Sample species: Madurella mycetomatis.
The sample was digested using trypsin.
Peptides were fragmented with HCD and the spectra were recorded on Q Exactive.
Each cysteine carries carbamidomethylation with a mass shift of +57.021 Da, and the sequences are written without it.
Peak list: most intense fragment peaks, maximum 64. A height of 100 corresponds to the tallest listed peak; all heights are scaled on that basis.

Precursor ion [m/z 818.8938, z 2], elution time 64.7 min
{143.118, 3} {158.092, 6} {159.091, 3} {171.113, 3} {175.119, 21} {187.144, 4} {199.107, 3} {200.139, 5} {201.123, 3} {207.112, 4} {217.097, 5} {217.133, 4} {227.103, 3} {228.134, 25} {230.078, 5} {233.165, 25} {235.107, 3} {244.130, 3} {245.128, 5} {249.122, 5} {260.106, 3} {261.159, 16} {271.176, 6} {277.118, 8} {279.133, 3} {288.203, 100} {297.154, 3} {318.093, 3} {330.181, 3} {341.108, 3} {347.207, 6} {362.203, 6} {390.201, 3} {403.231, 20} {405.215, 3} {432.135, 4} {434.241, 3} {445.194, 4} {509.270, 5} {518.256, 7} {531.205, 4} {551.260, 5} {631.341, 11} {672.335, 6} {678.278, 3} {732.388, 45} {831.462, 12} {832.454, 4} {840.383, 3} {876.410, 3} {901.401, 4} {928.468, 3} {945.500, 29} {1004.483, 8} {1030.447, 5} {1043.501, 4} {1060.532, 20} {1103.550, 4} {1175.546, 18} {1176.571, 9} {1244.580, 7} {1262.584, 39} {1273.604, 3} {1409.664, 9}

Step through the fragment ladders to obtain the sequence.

The precursor is at m/z 818.8938, its charge is 2+, and its neutral mass is 1635.773 Da.

y series from the C-terminal end, starting value H2O + H+ (19.018):
y1 175.119: +156.101 = R
y2 288.203: +113.084 = L/I
y3 403.231: +115.028 = D
y4 518.256: +115.025 = D
y5 631.341: +113.085 = L/I
y6 732.388: +101.047 = T
y7 831.462: +99.074 = V
y8 945.500: +114.038 = N
y9 1060.532: +115.032 = D
y10 1175.546: +115.014 = D
y11 1262.584: +87.038 = S
y12 1409.664: +147.080 = F
Whole peptide (MH+) minus the last y ion: 227.12 = maybe L/I + N, or Q + V; order not shown

Putting the steps together: [gap 227.12]FSDDNVTLDDLR. This is not a full sequence. L stands for leucine or isoleucine, which have the same mass.

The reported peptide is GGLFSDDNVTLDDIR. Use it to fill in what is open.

GGL weighs 227.127, for the gap of 227.12.
Whole peptide: calculated 1635.774 Da, measured 1635.773.

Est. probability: 99%
Explained peaks: 143.12 is int GL-CO | 158.09 is y1-NH3 | 171.11 is int GL | 175.12 is y1 | 200.14 is a3 | 201.12 is int VT | 207.11 is int FS-CO | 217.10 is int FS-H2O | 228.13 is b3 | 230.08 is int DN | 233.17 is int LF-CO | 235.11 is int FS | 261.16 is int LF | 271.18 is y2-NH3 | 288.20 is y2 | 318.09 is int SDD | 403.23 is y3 | 405.22 is int GLFS | 432.14 is int SDDN | 445.19 is int TLDD | 518.26 is y4 | 631.34 is y5 | 732.39 is y6 | 831.46 is y7 | 928.47 is y8-NH3 | 945.50 is y8 | 1043.50 is y9-NH3 | 1060.53 is y9 | 1175.55 is y10 | 1244.58 is y11-H2O | 1262.58 is y11 | 1409.66 is y12